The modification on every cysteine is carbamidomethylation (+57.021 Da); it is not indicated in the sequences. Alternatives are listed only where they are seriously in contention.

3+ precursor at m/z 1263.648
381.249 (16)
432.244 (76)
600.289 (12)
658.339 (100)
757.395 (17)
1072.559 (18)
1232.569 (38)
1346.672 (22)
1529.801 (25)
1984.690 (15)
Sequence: TIMPEEMVQAFKPDYVAPLVALLCSDIVPEPSTK - toss-up, 60%
Observed mass: 3787.922 Da
Peak labels: y6 (658.34); y4 (432.24); y11 (1232.57); y14 (1529.80); y10 (1072.56); y7 (757.40); int. VAPL (381.25)

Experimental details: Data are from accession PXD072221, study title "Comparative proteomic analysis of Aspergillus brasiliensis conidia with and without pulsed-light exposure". In terms of species, the sample is from Aspergillus brasiliensis CBS 101740. Digestion was done with trypsin. What were the spectra measured on? Q Exactive HF.